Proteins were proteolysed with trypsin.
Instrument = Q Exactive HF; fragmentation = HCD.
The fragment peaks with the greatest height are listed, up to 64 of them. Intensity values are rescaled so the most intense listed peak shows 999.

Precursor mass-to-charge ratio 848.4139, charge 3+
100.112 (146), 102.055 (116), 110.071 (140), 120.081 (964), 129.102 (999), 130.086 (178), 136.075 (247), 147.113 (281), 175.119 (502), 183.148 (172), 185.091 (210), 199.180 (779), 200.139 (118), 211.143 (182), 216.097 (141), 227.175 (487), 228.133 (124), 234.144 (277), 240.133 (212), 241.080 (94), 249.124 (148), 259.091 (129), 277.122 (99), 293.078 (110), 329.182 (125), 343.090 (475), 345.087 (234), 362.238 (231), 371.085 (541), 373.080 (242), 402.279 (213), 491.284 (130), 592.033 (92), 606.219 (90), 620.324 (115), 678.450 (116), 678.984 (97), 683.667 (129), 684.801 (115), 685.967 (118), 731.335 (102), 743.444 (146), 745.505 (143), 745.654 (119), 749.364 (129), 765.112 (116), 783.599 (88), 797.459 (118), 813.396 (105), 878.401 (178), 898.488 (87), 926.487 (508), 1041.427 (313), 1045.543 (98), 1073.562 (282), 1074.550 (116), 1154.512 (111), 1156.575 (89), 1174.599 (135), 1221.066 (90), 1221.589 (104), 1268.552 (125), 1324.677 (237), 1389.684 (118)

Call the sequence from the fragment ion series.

The precursor is at m/z 848.4139, its charge is 3+, and its neutral mass is 2542.220 Da.

We read the y series from the C-terminus, starting from water plus a proton (19.018):
y1 147.113: +128.095 = K
y2 234.144: +87.031 = S
y3 362.238: +128.094 = K
y4 491.284: +129.046 = E
y5 620.324: +129.040 = E
y6 749.364: +129.040 = E
y7 878.401: +129.037 = E
y8 1041.427: +163.026 = M(+31.99)
y9 1154.512: +113.085 = L/I
y10 1268.552: +114.040 = N
Difference between MH+ and the last y ion: 1274.68 = a gap that this step does not resolve

In the b series, reading runs from the N-terminus and begins at a proton (1.007):
b2 227.175: +226.168 = perhaps L/I + L/I
b 797.459: +570.284 = a gap that this step does not resolve
b 926.487: +129.028 = E
b 1073.562: +147.075 = F
b 1174.599: +101.037 = T
b 1389.684: +215.085 = a mass that would fit N + T, or Q + S

Between the cleavages of b 1174.599 and y 1268.552, by the precursor mass: 101.08 = T

These steps get as far as [226.168 Da][570.284 Da]EFTTNLM(+31.99)EEEEKSK, leaving the gaps open. Leu and Ile weigh the same, so both are written L.

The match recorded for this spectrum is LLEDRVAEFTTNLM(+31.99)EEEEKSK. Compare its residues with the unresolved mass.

The gap of 226.168 is LL, calculated 226.168.
The gap of 570.284 is EDRVA, calculated 570.276.
Total: 2542.211 Da calculated, 2542.220 Da from the precursor.

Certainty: 90%
Labelled peaks: y1 +K at 147.113 | y2 +S at 234.144 | y3 +K at 362.238 | y4 +E at 491.284 | y5 +E at 620.324 | y6 +E at 749.364 | y7 +E at 878.401 | y8 +M(+31.99) at 1041.427 | y9 +L at 1154.512 | y10 +N at 1268.552 | b2 +LL at 227.175 | b7 at 797.459 | b8 +E at 926.487 | b9 +F at 1073.562 | b10 +T at 1174.599 | b12 +TN at 1389.684 | y1-H2O at 129.102 | y1-NH3 at 130.086 | a2 at 199.180 | internal-NL-CO at 200.139 | internal-TN at 216.097 | internal-NL at 228.133 | internal-EE-H2O at 241.080 | internal-FT at 249.124 | internal-EE at 259.091 | internal-LM(+31.99) at 277.122 | internal-M(+31.99)E at 293.078 | internal-TNL at 329.182 | imm. E at 102.055 | imm. F at 120.081